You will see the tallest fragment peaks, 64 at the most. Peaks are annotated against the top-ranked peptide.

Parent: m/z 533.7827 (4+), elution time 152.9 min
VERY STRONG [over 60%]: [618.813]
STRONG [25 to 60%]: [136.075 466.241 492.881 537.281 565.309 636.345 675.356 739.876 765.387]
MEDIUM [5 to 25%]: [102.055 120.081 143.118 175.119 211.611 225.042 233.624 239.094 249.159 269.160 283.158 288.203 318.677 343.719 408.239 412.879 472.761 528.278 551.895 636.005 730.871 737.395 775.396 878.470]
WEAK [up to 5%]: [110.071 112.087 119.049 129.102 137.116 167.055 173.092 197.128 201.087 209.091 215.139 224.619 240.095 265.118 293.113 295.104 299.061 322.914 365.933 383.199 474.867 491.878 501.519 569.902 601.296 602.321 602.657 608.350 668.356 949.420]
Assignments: 175.119 -> y1 +R | 288.203 -> y2 +L | 343.719 -> y5++ +LRE | 408.239 -> y6++ +E | 472.761 -> y7++ +E | 537.281 -> y8++ +E | 618.813 -> y9++ +Y | 412.879 -> y9+++ | 675.356 -> y10++ +L | 739.876 -> y11++ +E | 775.396 -> y12++ +A | 602.321 -> y14+++ +RV | 636.005 -> y15+++ +T | 668.356 -> y16+++ +P | 501.519 -> y16++++ | 528.278 -> y8-H2O++ | 730.871 -> y11-H2O++ | 209.091 -> b2-H2O | 466.241 -> b4-H2O | 233.624 -> b4-H2O++ | 565.309 -> b5-H2O | 283.158 -> b5-H2O++ | 636.345 -> b6-H2O | 318.677 -> b6-H2O++ | 765.387 -> b7-H2O | 383.199 -> b7-H2O++ | 878.470 -> b8-H2O | 102.055 -> a1 | 173.092 -> int(AE-CO) | 201.087 -> int(AE) | 265.118 -> int(YE-CO) | 293.113 -> int(YE) | 112.087 -> R-NH3 immonium | 136.075 -> Y immonium | 602.657 -> y14+++ iso1
What it could be:
* EPTRVAELYEEELRELR [99%]
Mods: none
Elemental formula: C92H150N26O32
Theoretical neutral mass: 2131.0909 Da
From protein: Desmin (DES, P17661)
Position in protein: 147-163
Species: Homo sapiens
Precursor neutral mass: 2131.102 Da
Residues whose order the peaks leave open: R4-V5, L13-E15

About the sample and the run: Species of origin: Homo sapiens. The peptides come from proteins digested with trypsin. Fragmentation was done with HCD.